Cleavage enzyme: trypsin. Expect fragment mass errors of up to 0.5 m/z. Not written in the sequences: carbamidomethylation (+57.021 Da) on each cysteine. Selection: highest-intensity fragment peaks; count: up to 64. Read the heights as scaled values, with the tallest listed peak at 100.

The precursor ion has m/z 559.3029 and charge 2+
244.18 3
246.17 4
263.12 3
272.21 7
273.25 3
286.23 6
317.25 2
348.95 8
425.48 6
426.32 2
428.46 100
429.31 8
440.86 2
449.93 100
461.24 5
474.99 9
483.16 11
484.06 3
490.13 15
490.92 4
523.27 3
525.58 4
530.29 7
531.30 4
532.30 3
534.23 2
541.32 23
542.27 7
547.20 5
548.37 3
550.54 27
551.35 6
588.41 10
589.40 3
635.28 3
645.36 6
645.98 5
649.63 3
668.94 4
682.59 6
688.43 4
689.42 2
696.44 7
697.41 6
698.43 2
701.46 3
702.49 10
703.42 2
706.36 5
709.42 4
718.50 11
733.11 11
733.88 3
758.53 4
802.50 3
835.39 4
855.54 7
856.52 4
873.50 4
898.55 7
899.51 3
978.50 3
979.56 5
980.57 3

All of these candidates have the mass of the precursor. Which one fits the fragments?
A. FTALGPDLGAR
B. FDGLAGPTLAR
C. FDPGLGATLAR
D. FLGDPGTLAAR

C
b and y ions with a match: 4 for A, 4 for B, 9 for C and 7 for D.

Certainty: 0.98
Marked peaks: y2 = 246.17; y6 = 588.41; y7 = 701.46; y8 = 758.53; y9 = 855.54; y9(2+) = 428.46; b2 = 263.12; b5 = 530.29; p-18(2+) = 550.54; y6 13C = 589.40; y9 13C = 856.52